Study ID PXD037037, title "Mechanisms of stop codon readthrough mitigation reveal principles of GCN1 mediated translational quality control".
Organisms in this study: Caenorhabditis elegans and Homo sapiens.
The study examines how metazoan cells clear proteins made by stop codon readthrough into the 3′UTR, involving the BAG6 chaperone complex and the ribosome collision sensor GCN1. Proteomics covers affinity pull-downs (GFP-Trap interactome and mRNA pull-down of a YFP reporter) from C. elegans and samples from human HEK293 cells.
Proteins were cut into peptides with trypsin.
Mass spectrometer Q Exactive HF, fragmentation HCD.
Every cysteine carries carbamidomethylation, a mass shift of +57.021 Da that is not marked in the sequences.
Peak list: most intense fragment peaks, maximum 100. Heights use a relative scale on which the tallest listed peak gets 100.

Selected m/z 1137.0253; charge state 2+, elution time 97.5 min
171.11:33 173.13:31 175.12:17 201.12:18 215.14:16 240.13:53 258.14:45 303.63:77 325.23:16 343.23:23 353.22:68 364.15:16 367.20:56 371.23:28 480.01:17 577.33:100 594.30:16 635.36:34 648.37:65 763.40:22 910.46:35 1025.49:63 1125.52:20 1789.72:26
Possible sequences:
1) AVSIIECDM[Oxidation]NVDFDAPLGYK: 0.99
PTMs: oxidation on M9 | Molecular formula: C99H153N23O34S2 | Mass error: -1.4 ppm | Matched intensity: 74% | Cleavages seen: 10 of 19 | Protein's organism: Homo sapiens | Neutral mass: 2272.036 Da
Explained peaks: 577.33 = y5; 353.22 = b4-H2O; 648.37 = y6; 1025.49 = y9; 367.20 = y3; 240.13 = b3-H2O; 258.14 = b3; 910.46 = y8; 171.11 = b2; 173.13 = internal SI-CO; 371.23 = b4; 1789.72 = y15; 343.23 = a4; 763.40 = y7; 201.12 = internal SI